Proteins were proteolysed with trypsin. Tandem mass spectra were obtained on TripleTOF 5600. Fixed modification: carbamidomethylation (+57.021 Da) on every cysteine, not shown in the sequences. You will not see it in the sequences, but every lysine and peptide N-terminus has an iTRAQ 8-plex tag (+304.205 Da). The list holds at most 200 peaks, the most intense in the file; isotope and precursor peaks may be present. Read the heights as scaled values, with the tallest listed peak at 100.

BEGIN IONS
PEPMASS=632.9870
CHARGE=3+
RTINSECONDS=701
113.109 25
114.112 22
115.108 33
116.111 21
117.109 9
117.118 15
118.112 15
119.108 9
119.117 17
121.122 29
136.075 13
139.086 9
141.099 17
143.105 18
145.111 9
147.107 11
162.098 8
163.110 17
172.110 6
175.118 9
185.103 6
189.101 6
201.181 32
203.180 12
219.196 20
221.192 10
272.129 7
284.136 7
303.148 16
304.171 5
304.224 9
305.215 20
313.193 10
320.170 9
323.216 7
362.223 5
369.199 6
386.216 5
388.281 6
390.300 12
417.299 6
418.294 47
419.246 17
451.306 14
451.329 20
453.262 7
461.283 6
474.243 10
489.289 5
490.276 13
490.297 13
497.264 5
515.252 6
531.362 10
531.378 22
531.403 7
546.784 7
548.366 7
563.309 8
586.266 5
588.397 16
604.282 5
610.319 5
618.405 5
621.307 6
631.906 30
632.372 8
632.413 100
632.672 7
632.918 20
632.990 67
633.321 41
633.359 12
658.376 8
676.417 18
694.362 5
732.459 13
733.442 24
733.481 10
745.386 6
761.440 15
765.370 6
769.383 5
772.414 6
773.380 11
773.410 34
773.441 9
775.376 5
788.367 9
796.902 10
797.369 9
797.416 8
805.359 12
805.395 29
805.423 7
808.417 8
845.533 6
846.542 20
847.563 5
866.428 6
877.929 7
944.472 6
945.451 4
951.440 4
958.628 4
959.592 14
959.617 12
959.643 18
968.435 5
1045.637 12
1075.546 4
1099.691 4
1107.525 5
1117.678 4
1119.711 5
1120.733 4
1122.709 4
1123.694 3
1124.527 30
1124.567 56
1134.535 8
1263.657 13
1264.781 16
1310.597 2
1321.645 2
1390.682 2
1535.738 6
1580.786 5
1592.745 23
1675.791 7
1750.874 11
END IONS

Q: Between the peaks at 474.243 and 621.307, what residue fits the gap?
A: The residue mass of phenylalanine (F) is 147.068, which matches the gap of 147.064.

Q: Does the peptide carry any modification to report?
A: Nope.

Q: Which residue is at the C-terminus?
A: Arginine (R)

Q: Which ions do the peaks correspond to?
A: y1 (175.118); y6 (474.243); y7 (621.307); y9 (805.395); y11 (1124.567); y16 (1535.738); b3 (490.297); b5 (658.376); b6 (773.410); b8(2+) (546.784); b13(2+) (769.383); y7-NH3 (604.282); y9-NH3 (788.367); y10-NH3 (944.472); y11-NH3 (1107.525); b8-NH3 (1075.546); parent(3+) (632.990); immonium Y (136.075); tag ion (305.215); reporter (113.109); reporter (114.112); reporter (115.108); reporter (116.111); reporter (117.109); reporter (117.118); reporter (118.112); reporter (119.108); reporter (119.117); reporter (121.122); parent(3+) iso1 (633.321)

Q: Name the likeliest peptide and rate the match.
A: GGAPADYRPSFGGAGGR
Reliability: very high, 99%

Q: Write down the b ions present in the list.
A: b3, b5, b6, b8 and b13.

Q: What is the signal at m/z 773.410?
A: The peak at m/z 773.410 comes from b6, that is, the first 6 residues (GGAPAD), charge 1+.

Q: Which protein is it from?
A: Plectin/eS10 N-terminal domain-containing protein (Ahy_A05g022447, A0A445D0P5), residues 144 to 160 (other genes whose proteins hold it: 3).

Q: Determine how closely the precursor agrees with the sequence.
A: -8.1 ppm, based on a calculated m/z of 632.9921.